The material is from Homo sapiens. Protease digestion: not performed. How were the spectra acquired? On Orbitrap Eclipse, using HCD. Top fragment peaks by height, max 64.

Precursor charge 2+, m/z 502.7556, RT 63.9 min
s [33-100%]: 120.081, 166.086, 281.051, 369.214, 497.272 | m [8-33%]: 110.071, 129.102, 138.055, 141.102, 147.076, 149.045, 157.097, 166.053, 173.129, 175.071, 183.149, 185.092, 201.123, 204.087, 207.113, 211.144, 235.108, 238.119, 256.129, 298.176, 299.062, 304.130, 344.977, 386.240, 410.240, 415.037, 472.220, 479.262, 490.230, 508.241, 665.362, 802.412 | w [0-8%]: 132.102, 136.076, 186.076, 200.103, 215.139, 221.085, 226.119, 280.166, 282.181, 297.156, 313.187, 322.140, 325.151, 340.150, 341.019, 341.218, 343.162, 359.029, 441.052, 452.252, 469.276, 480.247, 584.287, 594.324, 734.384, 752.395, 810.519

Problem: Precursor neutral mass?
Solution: Take the m/z, subtract 1.00728, multiply what remains by 2, and you get 1003.497 Da.

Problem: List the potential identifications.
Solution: {"SPIAQPASSF": "99%"}

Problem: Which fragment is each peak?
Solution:
| m/z | ion |
|---|---|
| 166.086 | y1 |
| 340.150 | y3 |
| 508.241 | y5 |
| 185.092 | b2 |
| 298.176 | b3 |
| 369.214 | b4 |
| 497.272 | b5 |
| 594.324 | b6 |
| 665.362 | b7 |
| 752.395 | b8 |
| 235.108 | y2-H2O |
| 322.140 | y3-H2O |
| 490.230 | y5-H2O |
| 802.412 | y8-H2O |
| 280.166 | b3-H2O |
| 479.262 | b5-H2O |
| 480.247 | b5-NH3 |
| 734.384 | b8-H2O |
| 157.097 | a2 |
| 341.218 | a4 |
| 469.276 | a5 |
| 147.076 | int. SS-CO |
| 175.071 | int. SS |
| 183.149 | int. PI-CO |
| 200.103 | int. AQ |
| 211.144 | int. PI |
| 226.119 | int. QP |
| 238.119 | int. PAS-H2O |
| 256.129 | int. PAS |
| 282.181 | int. PIA |
| 297.156 | int. AQP |
| 313.187 | int. IAQ |
| 343.162 | int. PASS |
| 410.240 | int. PIAQ |
| 120.081 | imm(F) |

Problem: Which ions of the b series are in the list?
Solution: b2, b3, b4, b5, b6, b7 and b8.

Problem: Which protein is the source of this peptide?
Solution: 5'-3' exoribonuclease 1 (XRN1, Q8IZH2), residues 1657 to 1666.

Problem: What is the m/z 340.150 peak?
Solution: m/z 340.150 represents y3, namely the last 3 residues (SSF), charge 1+.